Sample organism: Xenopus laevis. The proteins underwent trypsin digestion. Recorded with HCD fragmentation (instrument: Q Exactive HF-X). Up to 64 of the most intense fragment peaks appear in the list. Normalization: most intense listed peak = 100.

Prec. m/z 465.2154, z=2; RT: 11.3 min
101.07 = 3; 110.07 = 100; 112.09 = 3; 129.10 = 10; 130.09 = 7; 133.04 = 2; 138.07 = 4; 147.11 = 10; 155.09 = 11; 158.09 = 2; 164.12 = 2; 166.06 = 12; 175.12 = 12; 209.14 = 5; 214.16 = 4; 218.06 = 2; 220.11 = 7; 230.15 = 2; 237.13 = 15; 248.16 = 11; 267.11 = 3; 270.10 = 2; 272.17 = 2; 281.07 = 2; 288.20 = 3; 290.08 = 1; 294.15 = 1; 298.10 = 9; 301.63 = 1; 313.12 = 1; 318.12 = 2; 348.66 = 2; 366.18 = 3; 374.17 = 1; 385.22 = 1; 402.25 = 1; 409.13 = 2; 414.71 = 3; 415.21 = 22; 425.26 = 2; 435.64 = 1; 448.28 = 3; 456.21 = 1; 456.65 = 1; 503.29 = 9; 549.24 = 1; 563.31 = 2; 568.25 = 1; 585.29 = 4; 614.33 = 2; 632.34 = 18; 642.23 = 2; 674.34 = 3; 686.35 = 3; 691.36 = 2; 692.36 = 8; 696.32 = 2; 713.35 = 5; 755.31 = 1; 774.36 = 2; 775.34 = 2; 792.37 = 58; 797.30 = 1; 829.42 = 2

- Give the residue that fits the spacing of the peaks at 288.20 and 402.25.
  The separation is 114.05, consistent with asparagine (N) at residue mass 114.04.

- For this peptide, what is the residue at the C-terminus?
  Residue: arginine (R).

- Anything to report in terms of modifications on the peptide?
  Yes, modified as follows: carbamidomethylation on C2.

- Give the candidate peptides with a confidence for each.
  1) HC[Carbamidomethyl]ETNLR	very high

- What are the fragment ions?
  175.12  y1
288.20  y2
402.25  y3
503.29  y4
632.34  y5
792.37  y6
298.10  b2
642.23  b5
755.31  b6
158.09  y1-NH3
385.22  y3-NH3
614.33  y5-H2O
774.36  y6-H2O
775.34  y6-NH3
409.13  b3-H2O
270.10  a2
456.21  prec-H2O++
290.08  C[Carbamidomethyl]E internal
110.07  imm. H
112.09  imm. R-NH3
133.04  imm. C(cam)

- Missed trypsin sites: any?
  Zero missed sites.

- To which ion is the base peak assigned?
  mz=110.07; ion=imm. H; description=the immonium ion of histidine

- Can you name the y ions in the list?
  y1, y2, y3, y4, y5 and y6.